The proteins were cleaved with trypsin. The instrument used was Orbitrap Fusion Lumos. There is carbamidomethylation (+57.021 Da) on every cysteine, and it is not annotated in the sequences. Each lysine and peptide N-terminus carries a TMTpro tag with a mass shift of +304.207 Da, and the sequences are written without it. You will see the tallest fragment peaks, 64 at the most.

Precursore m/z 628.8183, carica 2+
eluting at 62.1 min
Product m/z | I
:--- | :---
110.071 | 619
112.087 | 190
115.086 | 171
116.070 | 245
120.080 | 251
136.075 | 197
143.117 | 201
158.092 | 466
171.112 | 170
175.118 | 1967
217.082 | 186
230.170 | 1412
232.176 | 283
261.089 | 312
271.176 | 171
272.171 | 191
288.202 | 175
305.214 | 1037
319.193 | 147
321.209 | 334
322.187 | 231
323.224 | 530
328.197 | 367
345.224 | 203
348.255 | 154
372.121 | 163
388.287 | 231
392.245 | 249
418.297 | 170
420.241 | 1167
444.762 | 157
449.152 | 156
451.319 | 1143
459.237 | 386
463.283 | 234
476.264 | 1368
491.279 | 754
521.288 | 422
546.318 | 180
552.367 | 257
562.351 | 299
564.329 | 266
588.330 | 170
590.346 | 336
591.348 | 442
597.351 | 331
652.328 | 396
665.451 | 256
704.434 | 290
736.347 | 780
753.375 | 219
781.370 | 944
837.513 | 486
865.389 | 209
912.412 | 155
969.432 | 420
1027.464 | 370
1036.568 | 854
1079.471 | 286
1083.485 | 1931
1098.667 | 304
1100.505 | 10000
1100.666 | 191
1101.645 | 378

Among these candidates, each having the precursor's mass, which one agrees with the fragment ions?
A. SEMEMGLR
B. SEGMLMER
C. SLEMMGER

The answer is SEMEMGLR, option A. Count the b and y ions that match: 12 for A, 5 for B and 3 for C.

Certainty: secure
Explained peaks:
112.087  immonium R-NH3
158.092  y1-NH3
175.118  y1
271.176  y2-NH3
288.202  y2
305.214  tag ion
328.197  y3-NH3
345.224  y3
392.245  b1
449.152  MEMG internal
459.237  y4-NH3
476.264  y4
521.288  b2
652.328  b3
736.347  y6
753.375  a4
781.370  b4
865.389  y7
912.412  b5
969.432  b6